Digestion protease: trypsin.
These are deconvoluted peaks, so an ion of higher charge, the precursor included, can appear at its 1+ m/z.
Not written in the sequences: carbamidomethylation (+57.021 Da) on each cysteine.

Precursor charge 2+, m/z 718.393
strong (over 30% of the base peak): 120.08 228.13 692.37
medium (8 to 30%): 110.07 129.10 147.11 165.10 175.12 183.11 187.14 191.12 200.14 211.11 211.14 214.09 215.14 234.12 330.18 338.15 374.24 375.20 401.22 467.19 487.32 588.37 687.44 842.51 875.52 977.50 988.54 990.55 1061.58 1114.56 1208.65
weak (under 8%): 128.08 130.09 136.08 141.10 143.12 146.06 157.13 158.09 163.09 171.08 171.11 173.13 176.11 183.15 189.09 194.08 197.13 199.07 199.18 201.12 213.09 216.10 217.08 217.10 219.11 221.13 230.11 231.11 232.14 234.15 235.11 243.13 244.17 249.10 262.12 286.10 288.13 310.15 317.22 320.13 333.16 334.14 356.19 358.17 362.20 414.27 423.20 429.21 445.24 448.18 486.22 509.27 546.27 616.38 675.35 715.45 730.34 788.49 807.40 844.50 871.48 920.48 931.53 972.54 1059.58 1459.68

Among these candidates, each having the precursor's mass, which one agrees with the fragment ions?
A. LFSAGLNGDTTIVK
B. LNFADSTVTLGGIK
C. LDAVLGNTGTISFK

B, peptide LNFADSTVTLGGIK. Matching the b and y ions to the spectrum gives 2 for A, 13 for B and 1 for C.

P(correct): 99%
Interpreted peaks: immonium F at 120.08, b2 at 228.13, y10 at 990.55, y11 at 1061.58, y4 at 374.24, int TL-CO at 187.14, y6 at 588.37, int TV-H2O at 183.11, b2-NH3 at 211.11, y9 at 875.52, int TL at 215.14, y5 at 487.32, y1 at 147.11, b3 at 375.20, y12 at 1208.65, int NF-CO at 234.12, a2 at 200.14, int FA-CO at 191.12, y7 at 687.44, y1-H2O at 129.10, y8 at 788.49, int NF at 262.12, y3 at 317.22, b3-NH3 at 358.17, y1-NH3 at 130.09, int FA at 219.11, int FAD at 334.14, int TV at 201.12, int NFA at 333.16, int TL-H2O at 197.13, y10-H2O at 972.54, int TV-CO at 173.13, int NFAD at 448.18, int LG-CO at 143.12, int LG at 171.11, b4-NH3 at 429.21, int ST-H2O at 171.08, int ST at 189.09